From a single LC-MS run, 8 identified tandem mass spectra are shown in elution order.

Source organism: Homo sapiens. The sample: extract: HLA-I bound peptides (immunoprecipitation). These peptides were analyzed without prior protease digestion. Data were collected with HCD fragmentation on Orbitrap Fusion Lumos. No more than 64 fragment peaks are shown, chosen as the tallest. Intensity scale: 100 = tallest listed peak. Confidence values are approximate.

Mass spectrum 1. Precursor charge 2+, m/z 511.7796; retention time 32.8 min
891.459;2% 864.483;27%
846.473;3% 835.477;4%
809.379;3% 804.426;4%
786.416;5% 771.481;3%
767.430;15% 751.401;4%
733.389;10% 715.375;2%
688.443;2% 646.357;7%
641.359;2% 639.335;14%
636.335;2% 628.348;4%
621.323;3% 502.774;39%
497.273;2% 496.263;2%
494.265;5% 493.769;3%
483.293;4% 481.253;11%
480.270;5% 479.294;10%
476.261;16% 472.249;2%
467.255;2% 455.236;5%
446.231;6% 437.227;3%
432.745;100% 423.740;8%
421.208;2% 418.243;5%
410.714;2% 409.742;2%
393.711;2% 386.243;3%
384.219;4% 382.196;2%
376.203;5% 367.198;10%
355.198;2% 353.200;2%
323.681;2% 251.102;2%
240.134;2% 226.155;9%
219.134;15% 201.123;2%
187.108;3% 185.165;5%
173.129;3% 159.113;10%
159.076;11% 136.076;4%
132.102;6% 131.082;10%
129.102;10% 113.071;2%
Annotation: 131.082 is a2, 132.102 is y1, 136.076 is Y immonium, 159.076 is b2, 201.123 is y2-H2O, 219.134 is y2, 226.155 is internal-PK, 251.102 is internal-YS, 355.198 is internal-PKE, 367.198 is b4-NH3, 382.196 is y3, 393.711 is b7-H2O 2+, 421.208 is internal-EKY, 423.740 is y7-H2O 2+, 432.745 is y7 2+, 437.227 is b8-H2O 2+, 446.231 is b8 2+, 467.255 is y8-H2O 2+, 476.261 is y8 2+, 483.293 is internal-PKEK, 502.774 is precursor-H2O 2+, 621.323 is y5-H2O, 639.335 is y5, 641.359 is b6, 646.357 is internal-PKEKY, 733.389 is internal-PKEKYS, 767.430 is y6, 786.416 is b7-H2O, 804.426 is b7, 846.473 is y7-H2O, 864.483 is y7, 891.459 is b8
Leading candidate: ASPKEKYSL
Probability correct: 99%
Other possibilities: nothing close
Share of listed intensity explained: 73% | Measured neutral mass: 1021.545 Da

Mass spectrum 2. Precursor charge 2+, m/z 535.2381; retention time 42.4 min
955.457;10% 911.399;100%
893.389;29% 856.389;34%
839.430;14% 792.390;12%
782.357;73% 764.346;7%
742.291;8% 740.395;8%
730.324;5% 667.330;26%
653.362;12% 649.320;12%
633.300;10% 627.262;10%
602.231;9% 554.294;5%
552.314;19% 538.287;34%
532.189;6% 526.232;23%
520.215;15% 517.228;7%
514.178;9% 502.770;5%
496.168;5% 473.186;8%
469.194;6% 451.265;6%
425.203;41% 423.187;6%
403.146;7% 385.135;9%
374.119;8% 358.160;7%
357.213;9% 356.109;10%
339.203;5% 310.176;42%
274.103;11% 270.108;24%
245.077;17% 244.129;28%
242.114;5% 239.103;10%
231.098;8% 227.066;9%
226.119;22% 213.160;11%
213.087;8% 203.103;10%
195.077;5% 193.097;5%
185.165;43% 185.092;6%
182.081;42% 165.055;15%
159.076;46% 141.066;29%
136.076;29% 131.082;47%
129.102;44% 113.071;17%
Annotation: 131.082 is a2, 136.076 is Y immonium, 141.066 is b2-H2O, 159.076 is b2, 182.081 is y1, 203.103 is internal-TE-CO, 213.087 is internal-TE-H2O, 227.066 is internal-ED-H2O, 231.098 is internal-TE, 244.129 is internal-DK, 245.077 is internal-ED, 270.108 is b3-H2O, 310.176 is y2, 356.109 is internal-EDE-H2O, 357.213 is internal-LDK, 358.160 is internal-DEL, 374.119 is internal-EDE, 385.135 is b4-H2O, 403.146 is b4, 425.203 is y3, 473.186 is internal-DELD, 514.178 is b5-H2O, 526.232 is precursor-H2O 2+, 532.189 is b5, 538.287 is y4, 627.262 is b6-H2O, 649.320 is y5-H2O, 667.330 is y5, 742.291 is b7-H2O, 764.346 is y6-H2O, 782.357 is y6, 893.389 is y7-H2O, 911.399 is y7
Leading candidate: GTEDELDKY
Probability correct: 99%
Other possibilities: nothing close
Share of listed intensity explained: 67% | Measured neutral mass: 1068.462 Da

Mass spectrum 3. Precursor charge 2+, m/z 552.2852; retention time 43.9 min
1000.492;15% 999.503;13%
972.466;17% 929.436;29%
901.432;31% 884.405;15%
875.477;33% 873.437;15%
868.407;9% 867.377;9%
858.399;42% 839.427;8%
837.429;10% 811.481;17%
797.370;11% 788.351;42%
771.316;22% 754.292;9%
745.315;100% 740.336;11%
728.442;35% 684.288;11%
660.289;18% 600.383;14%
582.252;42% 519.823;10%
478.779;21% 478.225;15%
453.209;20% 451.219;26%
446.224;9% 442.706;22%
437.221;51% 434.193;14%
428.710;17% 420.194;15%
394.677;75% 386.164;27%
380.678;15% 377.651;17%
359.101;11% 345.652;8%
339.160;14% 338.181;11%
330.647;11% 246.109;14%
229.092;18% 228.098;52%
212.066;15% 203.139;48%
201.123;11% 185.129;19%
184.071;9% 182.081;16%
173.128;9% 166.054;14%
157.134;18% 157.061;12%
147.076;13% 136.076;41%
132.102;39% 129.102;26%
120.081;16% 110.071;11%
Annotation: 132.102 is y1, 185.129 is y2-H2O, 203.139 is y2, 212.066 is b2-NH3, 229.092 is b2, 330.647 is b5 2+, 359.101 is b3-NH3, 386.164 is b6-NH3 2+, 394.677 is b6 2+, 442.706 is b7-NH3 2+, 451.219 is b7 2+, 478.225 is b8-NH3 2+, 600.383 is y5, 660.289 is b5, 728.442 is y6, 771.316 is b6-NH3, 788.351 is b6, 811.481 is y7-CH4SO, 837.429 is b7-CH4SO, 873.437 is a7, 875.477 is y7, 884.405 is b7-NH3, 901.432 is b7, 972.466 is b8
Leading candidate: NNM[Oxidation]QRQLAL
Probability correct: 99%
Other possibilities: nothing close
Share of listed intensity explained: 43% | Measured neutral mass: 1102.556 Da

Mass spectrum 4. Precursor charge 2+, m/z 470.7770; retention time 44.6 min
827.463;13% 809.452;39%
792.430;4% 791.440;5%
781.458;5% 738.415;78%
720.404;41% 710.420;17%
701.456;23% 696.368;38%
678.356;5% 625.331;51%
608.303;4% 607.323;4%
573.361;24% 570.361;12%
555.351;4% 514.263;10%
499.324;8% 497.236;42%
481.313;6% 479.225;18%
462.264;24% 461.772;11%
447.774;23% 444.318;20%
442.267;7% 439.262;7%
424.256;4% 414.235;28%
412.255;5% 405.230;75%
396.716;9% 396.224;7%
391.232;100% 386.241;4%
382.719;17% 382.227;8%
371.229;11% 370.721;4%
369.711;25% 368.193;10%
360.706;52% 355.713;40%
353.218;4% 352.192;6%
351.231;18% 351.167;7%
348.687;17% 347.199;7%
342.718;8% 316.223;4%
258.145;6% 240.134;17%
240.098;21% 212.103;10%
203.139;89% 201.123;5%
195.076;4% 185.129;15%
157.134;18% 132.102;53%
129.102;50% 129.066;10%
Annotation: 132.102 is y1, 185.129 is y2-H2O, 203.139 is y2, 212.103 is a2, 240.098 is b2, 240.134 is internal-KE-H2O, 258.145 is internal-KE, 316.223 is y3, 342.718 is y6-NH3 2+, 351.167 is b3-NH3, 351.231 is y6 2+, 353.218 is internal-EKI-H2O, 360.706 is b6-H2O 2+, 368.193 is b3, 369.711 is b6 2+, 371.229 is internal-EKI, 386.241 is internal-KEK, 396.224 is b7-H2O 2+, 396.716 is b7-NH3 2+, 405.230 is b7 2+, 442.267 is internal-EKIA, 444.318 is y4, 461.772 is precursor-H2O 2+, 462.264 is precursor-NH3 2+, 479.225 is b4-H2O, 497.236 is b4, 499.324 is internal-KEKI, 555.351 is y5-H2O, 573.361 is y5, 607.323 is b5-H2O, 608.303 is b5-NH3, 625.331 is b5, 701.456 is y6, 710.420 is a6, 720.404 is b6-H2O, 738.415 is b6, 781.458 is a7, 791.440 is b7-H2O, 792.430 is b7-NH3, 809.452 is b7
Leading candidate: [Gln->pyro-Glu]-QQKEKIAL
Probability correct: 99%
Other possibilities: nothing close
Share of listed intensity explained: 67% | Measured neutral mass: 939.539 Da

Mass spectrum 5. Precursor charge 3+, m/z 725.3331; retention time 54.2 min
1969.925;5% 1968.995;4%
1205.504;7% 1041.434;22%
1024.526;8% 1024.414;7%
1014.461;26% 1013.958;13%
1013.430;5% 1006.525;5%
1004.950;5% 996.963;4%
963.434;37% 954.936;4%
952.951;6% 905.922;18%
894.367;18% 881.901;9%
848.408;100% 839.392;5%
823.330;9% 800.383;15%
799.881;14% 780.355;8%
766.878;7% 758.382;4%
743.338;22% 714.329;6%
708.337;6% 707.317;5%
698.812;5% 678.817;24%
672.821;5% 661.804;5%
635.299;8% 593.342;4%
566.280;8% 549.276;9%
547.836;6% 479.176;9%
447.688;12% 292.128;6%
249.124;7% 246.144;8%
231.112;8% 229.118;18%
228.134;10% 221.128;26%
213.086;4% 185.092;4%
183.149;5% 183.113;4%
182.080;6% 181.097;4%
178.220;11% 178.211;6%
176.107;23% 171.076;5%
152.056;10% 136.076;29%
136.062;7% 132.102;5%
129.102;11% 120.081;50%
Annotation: 120.081 is F immonium, 136.076 is Y immonium, 182.080 is y1, 185.092 is internal-DP-CO, 213.086 is internal-DP, 221.128 is a2, 231.112 is b2-H2O, 249.124 is b2, 292.128 is internal-YQ, 479.176 is b4, 549.276 is y5, 635.299 is y11 2+, 678.817 is y12 2+, 743.338 is y13 2+, 799.881 is y14 2+, 800.383 is y14 2+ isotope, 848.408 is y15 2+, 905.922 is y16 2+, 963.434 is y17 2+, 996.963 is b18 2+, 1004.950 is y18-H2O 2+, 1013.958 is y18 2+, 1014.461 is y18 2+ isotope
Leading candidate: FTDDPLESESGRYQPGGRY
Probability correct: 99%
Other possibilities: nothing close
Share of listed intensity explained: 58% | Measured neutral mass: 2172.977 Da

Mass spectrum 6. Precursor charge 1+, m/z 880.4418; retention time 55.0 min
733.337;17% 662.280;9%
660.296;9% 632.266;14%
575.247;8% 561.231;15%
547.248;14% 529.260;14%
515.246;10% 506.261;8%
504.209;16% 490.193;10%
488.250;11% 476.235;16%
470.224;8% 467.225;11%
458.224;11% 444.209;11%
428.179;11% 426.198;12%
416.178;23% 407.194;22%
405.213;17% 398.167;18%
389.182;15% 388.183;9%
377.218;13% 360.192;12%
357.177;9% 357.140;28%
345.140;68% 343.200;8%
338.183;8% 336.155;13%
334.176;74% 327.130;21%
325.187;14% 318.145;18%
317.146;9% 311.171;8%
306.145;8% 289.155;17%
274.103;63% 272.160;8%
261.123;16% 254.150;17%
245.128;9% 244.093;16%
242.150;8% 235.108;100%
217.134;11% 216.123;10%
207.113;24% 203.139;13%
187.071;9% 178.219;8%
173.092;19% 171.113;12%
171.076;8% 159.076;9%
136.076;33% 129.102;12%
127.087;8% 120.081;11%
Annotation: 136.076 is Y immonium, 203.139 is y2, 207.113 is a2, 235.108 is b2, 242.150 is internal-AVA, 244.093 is internal-GDA, 254.150 is internal-VAT-H2O, 272.160 is internal-VAT, 274.103 is internal-TGD, 334.176 is b3, 343.200 is internal-AVAT, 345.140 is internal-ATGD, 357.177 is y4-H2O, 377.218 is a4, 405.213 is b4, 458.224 is y5-H2O, 476.235 is y5, 488.250 is b5-H2O, 506.261 is b5, 529.260 is y6-H2O, 660.296 is b7-H2O
Leading candidate: YAVATGDAL
Probability correct: 99%
Other possibilities: nothing close
Share of listed intensity explained: 50% | Measured neutral mass: 879.435 Da
Likely co-fragmented peptide: FPSGDASSL, 1+, precursor 880.41. Ions: 245.128 is b2, 389.182 is b4, 504.209 is b5, 575.247 is b6, 662.280 is b7, 733.337 is y8

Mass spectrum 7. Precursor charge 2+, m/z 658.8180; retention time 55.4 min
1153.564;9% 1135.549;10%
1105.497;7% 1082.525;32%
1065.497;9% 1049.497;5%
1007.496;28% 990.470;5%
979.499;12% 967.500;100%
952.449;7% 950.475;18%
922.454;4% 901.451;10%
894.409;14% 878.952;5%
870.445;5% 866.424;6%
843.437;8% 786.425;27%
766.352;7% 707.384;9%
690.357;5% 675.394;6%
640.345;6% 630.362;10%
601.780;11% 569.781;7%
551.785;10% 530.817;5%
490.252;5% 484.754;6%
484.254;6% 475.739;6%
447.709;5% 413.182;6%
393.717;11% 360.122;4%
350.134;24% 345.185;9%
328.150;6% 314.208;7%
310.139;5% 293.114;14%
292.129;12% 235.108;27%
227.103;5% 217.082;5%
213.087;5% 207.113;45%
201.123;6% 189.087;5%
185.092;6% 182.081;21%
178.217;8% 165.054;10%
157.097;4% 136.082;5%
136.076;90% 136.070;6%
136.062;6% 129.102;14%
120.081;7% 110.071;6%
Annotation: 136.076 is Y immonium, 182.081 is y1, 185.092 is internal-DP-CO, 207.113 is a2, 213.087 is internal-DP, 235.108 is b2, 292.129 is y2-H2O, 293.114 is y2-NH3, 310.139 is y2, 350.134 is b3, 447.709 is b7 2+, 475.739 is y7-NH3 2+, 484.254 is y7 2+, 484.754 is y7 2+ isotope, 690.357 is y5-NH3, 707.384 is y5, 766.352 is b6, 786.425 is internal-PYRQLQ, 870.445 is y6, 894.409 is b7, 950.475 is y7-NH3, 967.500 is y7, 979.499 is a8, 990.470 is b8-NH3, 1007.496 is b8, 1065.497 is y8-NH3, 1082.525 is y8, 1135.549 is b9, 1153.564 is y9
Leading candidate: YADPYRQLQY
Probability correct: 99%
Other possibilities: nothing close
Share of listed intensity explained: 70% | Measured neutral mass: 1315.621 Da

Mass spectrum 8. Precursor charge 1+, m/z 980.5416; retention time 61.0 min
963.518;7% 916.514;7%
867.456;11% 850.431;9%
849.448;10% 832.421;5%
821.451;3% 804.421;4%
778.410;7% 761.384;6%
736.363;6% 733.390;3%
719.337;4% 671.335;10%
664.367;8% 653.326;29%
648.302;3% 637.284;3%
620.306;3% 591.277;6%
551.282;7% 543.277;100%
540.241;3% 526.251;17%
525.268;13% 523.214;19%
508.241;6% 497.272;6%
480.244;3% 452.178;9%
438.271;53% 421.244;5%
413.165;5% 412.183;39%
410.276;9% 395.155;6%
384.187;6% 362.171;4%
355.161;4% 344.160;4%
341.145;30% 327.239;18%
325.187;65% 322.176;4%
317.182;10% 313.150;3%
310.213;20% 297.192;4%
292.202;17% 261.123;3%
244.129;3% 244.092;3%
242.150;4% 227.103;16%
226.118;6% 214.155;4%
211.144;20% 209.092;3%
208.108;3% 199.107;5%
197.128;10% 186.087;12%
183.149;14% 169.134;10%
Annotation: 169.134 is internal-PV-CO, 183.149 is a2, 186.087 is internal-NA, 197.128 is internal-PV, 199.107 is internal-PE-CO, 209.092 is internal-PE-H2O, 211.144 is b2, 226.118 is internal-QP, 227.103 is internal-PE, 244.092 is internal-EN, 310.213 is b3, 317.182 is y3, 325.187 is internal-PVQ, 341.145 is internal-PEN, 355.161 is internal-QPE, 410.276 is a4, 412.183 is internal-PENA, 421.244 is b4-NH3, 438.271 is b4, 525.268 is y5-H2O, 526.251 is y5-NH3, 543.277 is y5, 551.282 is internal-PVQPE, 653.326 is y6-H2O, 664.367 is b6, 671.335 is y6, 761.384 is b7-NH3, 778.410 is b7, 821.451 is a8, 832.421 is b8-NH3, 849.448 is b8, 850.431 is y8-NH3, 867.456 is y8, 963.518 is precursor-NH3
Leading candidate: LPVQPENAL
Probability correct: 99%
Other possibilities: nothing close
Share of listed intensity explained: 77% | Measured neutral mass: 979.534 Da